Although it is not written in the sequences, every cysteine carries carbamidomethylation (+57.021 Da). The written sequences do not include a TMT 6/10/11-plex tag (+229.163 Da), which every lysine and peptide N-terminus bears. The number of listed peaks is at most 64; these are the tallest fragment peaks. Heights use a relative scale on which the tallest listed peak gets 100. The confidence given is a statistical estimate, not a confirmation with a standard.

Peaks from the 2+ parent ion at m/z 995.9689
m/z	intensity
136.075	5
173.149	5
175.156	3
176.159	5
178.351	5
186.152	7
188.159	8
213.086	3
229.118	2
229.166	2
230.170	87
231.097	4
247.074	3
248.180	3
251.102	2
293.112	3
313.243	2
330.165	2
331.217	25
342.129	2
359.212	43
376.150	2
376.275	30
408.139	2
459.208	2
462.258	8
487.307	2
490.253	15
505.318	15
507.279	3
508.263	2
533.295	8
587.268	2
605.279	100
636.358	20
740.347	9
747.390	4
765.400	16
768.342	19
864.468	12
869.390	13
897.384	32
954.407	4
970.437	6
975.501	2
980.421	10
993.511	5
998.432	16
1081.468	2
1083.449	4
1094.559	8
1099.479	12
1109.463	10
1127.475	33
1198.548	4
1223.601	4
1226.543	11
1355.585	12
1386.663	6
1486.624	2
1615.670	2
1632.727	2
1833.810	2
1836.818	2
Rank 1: EMDYETEVEMEK
Confidence: very high
Molecular formula: C79[13C]8H137N15[15N]2O31S2; Calculated mass: 1989.9317 Da; Intensity explained: 89%; Cleavages seen: 11 of 11
What each peak is: {"Y immonium": 136.075, "ET-H2O internal": 213.086, "EV internal": 229.118, "tag ion": 230.170, "ET internal": 231.097, "MD internal": 247.074, "YE internal": 293.112, "TEV internal": 330.165, "a1": 331.217, "b1": 359.212, "y1": 376.275, "DYE internal": 408.139, "ETEV internal": 459.208, "a2": 462.258, "y2-H2O": 487.307, "b2": 490.253, "y2": 505.318, "b3-H2O": 587.268, "b3": 605.279, "y3": 636.358, "a4": 740.347, "y4-H2O": 747.390, "y4": 765.400, "b4": 768.342, "y5": 864.468, "a5": 869.390, "b5": 897.384, "a6": 970.437, "y6-H2O": 975.501, "b6-H2O": 980.421, "y6": 993.511, "b6": 998.432, "y7": 1094.559, "a7": 1099.479, "b7-H2O": 1109.463, "b7": 1127.475, "a8": 1198.548, "y8": 1223.601, "b8": 1226.543, "b9": 1355.585, "y9": 1386.663, "b10": 1486.624, "b11": 1615.670, "y11": 1632.727}

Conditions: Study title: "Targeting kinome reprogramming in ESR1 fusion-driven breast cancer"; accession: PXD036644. Species in the dataset: Homo sapiens and Mus musculus. Sample conditions: material: patient-derived xenograft tumor; clinical group: ER-positive breast cancer; fraction: 05. Proteins were proteolysed with trypsin. Fragmentation was carried out by HCD, with LTQ Orbitrap as the instrument.